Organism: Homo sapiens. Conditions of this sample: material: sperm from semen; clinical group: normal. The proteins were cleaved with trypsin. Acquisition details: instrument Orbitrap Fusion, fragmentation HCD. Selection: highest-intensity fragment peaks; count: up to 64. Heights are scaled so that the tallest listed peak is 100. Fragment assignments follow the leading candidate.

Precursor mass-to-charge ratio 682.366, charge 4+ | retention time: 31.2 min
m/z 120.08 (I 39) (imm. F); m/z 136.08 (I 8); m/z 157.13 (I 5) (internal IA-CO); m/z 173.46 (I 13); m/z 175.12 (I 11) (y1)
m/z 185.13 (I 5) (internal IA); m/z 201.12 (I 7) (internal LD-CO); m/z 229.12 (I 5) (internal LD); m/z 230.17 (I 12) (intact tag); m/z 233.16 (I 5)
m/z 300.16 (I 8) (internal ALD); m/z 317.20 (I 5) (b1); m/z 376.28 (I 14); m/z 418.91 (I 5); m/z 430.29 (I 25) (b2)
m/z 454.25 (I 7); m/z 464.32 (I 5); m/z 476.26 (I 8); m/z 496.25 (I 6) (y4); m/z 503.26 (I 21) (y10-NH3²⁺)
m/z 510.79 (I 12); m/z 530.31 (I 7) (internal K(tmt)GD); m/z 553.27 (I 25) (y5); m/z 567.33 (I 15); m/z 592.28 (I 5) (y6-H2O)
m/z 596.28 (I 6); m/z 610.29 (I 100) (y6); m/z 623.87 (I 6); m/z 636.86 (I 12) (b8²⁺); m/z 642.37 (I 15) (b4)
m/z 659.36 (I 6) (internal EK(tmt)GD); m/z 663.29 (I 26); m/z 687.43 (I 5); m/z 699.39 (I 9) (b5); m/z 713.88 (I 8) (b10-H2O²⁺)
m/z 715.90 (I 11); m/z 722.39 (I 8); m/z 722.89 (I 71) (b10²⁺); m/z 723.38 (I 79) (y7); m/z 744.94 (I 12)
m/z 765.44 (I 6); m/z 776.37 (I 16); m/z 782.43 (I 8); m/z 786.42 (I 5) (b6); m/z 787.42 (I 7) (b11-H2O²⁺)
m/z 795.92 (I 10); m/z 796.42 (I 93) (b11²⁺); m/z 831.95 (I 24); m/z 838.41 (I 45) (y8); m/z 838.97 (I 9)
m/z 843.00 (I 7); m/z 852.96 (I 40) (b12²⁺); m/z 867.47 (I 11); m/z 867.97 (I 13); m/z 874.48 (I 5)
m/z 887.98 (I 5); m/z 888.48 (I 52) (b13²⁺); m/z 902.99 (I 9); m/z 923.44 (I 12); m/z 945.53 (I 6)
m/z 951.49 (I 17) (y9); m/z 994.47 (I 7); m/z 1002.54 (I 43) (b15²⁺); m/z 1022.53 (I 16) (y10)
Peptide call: (tmt)-SIPDGSEK(tmt)GDFIALDLGGSSFR (prob. 99%)
Calculated monoisotopic mass: 2725.4329 Da; Share of listed intensity explained: 72%; Backbone bonds with an ion: 16 of 21; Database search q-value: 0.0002; Protein: Hexokinase-1 (HK1, P19367); Observed mass: 2725.435 Da; Stretches of unproven order: P3-D4, E7-K8, G9-D10, S19-F21